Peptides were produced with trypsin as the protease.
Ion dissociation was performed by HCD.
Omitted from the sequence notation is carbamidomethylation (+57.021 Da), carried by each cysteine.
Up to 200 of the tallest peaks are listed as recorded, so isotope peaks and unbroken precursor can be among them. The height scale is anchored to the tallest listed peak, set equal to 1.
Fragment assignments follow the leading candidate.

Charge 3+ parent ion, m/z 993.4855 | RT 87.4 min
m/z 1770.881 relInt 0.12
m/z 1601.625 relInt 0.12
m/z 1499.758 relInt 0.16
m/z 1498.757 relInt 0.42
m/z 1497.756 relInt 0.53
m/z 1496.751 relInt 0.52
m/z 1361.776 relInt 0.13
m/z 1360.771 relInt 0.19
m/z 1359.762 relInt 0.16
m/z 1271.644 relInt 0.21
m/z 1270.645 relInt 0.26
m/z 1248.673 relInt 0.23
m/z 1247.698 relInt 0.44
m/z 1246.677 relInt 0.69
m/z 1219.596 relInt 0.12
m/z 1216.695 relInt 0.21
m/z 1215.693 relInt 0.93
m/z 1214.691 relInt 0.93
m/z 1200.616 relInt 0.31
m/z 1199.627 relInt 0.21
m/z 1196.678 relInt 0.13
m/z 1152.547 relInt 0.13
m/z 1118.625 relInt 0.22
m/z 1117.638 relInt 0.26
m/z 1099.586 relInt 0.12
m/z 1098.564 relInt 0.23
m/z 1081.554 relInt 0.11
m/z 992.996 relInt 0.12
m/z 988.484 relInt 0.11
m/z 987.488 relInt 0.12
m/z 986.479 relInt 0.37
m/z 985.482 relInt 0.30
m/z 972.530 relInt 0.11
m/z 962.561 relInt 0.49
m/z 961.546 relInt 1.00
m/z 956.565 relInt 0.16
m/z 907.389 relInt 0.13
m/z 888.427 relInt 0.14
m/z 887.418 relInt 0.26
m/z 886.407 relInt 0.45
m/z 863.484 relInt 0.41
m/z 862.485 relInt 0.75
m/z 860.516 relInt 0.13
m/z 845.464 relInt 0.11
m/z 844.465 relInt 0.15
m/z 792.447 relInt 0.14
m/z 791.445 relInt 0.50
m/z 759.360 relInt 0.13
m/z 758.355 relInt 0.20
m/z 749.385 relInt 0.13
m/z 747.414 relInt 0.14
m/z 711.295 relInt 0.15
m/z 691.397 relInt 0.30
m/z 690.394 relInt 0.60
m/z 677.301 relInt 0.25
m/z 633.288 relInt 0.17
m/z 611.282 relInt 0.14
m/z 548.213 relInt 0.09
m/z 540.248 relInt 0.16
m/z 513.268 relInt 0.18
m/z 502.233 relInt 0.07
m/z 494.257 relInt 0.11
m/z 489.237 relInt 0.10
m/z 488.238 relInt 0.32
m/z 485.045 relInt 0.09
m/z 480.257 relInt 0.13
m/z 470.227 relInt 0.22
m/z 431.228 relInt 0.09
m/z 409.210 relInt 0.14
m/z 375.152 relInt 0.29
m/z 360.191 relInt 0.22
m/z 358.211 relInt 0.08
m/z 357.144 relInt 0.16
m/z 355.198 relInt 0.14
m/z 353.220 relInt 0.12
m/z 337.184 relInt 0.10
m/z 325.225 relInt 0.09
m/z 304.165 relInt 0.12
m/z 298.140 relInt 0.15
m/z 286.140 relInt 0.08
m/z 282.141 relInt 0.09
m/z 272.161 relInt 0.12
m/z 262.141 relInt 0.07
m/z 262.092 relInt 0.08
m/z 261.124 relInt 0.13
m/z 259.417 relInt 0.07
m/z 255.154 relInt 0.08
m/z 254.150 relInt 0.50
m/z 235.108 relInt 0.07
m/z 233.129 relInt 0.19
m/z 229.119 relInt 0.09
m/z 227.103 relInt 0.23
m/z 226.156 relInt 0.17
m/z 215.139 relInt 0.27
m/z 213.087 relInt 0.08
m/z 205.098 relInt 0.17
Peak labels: 205.10 [b2+]; 254.15 [int. PGV]; 255.15 [int. PGV 13C]; 272.16 [int. VAT]; 304.17 [b3+]; 337.18 [y6-NH3++]; 353.22 [int. PGVV]; 360.19 [int. PYV]; 431.23 [int. PYVA]; 480.26 [y4+]; 677.30 [int. PYVAMD]; 690.39 [y6+]; 691.40 [y6+ 13C]; 711.30 [b6+]; 791.45 [y7+]; 792.45 [y7+ 13C]; 844.47 [y8-H2O+]; 845.46 [y8-H2O+ 13C]; 862.49 [y8+]; 863.48 [y8+ 13C]; 961.55 [y9+]; 1117.64 [y11+]; 1196.68 [y12-H2O+]; 1214.69 [y12+]; 1215.69 [y12+ 13C]; 1216.70 [y12+ 13C2]
Candidates:
* GFVEDYPYVAMDTEFPGVVATPLGTFR - 90%
Formula: C139H200N30O41S | Monoisotopic mass: 2977.4208 Da | Matched intensity: 39% | Cleavages seen: 10 of 26 | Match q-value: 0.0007 | Observed mass: 2977.435 Da | Stretches of unproven order: G1-F2, E4-Y6, P7-F15, G17-V18, P22-L23, G24-R27